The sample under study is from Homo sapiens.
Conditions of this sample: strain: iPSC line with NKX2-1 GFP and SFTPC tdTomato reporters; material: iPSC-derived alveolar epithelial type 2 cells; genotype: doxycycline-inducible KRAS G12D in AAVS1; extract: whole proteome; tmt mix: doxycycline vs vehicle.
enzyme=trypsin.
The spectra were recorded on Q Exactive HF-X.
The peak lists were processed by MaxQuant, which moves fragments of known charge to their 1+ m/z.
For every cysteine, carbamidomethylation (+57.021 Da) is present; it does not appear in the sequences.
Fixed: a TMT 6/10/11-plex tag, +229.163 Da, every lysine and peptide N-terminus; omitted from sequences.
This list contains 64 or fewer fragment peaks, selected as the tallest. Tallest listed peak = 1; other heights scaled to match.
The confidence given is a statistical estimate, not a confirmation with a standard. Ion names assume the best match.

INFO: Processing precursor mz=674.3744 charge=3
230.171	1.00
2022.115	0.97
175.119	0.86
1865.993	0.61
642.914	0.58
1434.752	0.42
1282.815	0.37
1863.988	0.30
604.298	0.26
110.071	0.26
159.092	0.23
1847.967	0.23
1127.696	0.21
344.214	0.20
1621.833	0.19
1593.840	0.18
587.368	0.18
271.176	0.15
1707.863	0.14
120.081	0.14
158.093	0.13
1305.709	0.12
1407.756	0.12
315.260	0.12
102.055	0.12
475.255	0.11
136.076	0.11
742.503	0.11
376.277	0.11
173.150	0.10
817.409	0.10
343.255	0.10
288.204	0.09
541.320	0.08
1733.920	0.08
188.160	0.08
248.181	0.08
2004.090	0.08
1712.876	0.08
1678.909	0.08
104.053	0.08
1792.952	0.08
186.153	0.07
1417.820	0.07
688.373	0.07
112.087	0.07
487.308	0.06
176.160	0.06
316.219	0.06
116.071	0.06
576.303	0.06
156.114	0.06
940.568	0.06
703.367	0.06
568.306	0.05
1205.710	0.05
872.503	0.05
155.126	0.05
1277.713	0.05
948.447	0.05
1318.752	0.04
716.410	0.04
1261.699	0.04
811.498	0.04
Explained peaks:
175.119,y1 +R
288.204,y2 +L
587.368,y4 +WI
716.410,y5 +E
1318.752,y8 +NMK
1417.820,y9 +V
344.214,b1 +N
475.255,b2 +M
604.298,b3 +E
703.367,b4 +V
817.409,b5 +N
948.447,b6 +M
1305.709,b7 +K
1434.752,b8 +E
1733.920,b10 +WI
158.093,y1-NH3
271.176,y2-NH3
316.219,a1
576.303,a3
1277.713,a7
102.055,imm. E
104.053,imm. M
112.087,imm. R-NH3
159.092,imm. W
230.171,cleaved tag
First choice: NMEVNMKEWILR - 0.99
Formula: C84[13C]8H151N21[15N]2O23S2 | Theoretical neutral mass: 2020.1004 Da | Mass error: +0.5 ppm | Matched intensity: 43% | Backbone bonds with an ion: 10 of 11 | Protein's organism: Homo sapiens | Order not fixed by the main ion series: W9-I10